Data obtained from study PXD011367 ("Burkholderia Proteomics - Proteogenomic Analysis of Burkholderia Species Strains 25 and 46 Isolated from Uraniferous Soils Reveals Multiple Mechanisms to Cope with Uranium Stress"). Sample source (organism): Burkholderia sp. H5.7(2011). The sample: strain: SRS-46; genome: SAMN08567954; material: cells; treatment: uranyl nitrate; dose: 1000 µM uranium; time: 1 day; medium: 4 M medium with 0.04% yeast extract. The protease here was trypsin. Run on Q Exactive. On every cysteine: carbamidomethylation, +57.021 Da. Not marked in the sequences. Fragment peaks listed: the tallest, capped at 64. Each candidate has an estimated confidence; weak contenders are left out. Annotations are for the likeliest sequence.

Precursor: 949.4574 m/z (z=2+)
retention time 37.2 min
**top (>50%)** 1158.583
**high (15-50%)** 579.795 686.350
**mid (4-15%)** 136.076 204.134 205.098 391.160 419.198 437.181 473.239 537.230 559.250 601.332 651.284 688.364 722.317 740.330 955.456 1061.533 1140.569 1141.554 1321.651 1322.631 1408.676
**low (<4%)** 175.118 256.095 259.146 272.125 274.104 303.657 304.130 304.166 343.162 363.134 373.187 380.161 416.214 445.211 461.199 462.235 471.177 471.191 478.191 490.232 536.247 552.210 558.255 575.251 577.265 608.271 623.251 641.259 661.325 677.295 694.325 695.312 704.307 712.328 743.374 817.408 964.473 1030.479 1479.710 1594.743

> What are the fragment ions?
1158.583 y11+, 579.795 y11++, 686.350 internal PPFESK, 1061.533 y10+, 1321.651 y12+, 1408.676 y13+, 688.364 y7+, 419.198 b4+, 473.239 y5+, 1140.569 y11-H2O+, 205.098 b2+, 559.250 b6-H2O+, 722.317 b7-H2O+, 204.134 y2+, 740.330 b7+, 1141.554 y11-NH3+, 136.076 imm(Y), 601.332 y6+, 817.408 y8+, 490.232 b5+, 577.265 b6+, 1479.710 y14+, 462.235 a5+, 343.162 internal GVDA, 445.211 internal SYPP, 304.166 b3+, 964.473 y9+, 1594.743 y15+, 416.214 y4+, 272.125 internal GVD, 256.095 internal DAS-H2O, 712.328 a7+, 661.325 y12++, 558.255 internal PPFES, 274.104 internal DAS

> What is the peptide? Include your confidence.
FGVDASYPPFESKGPDGK 0.99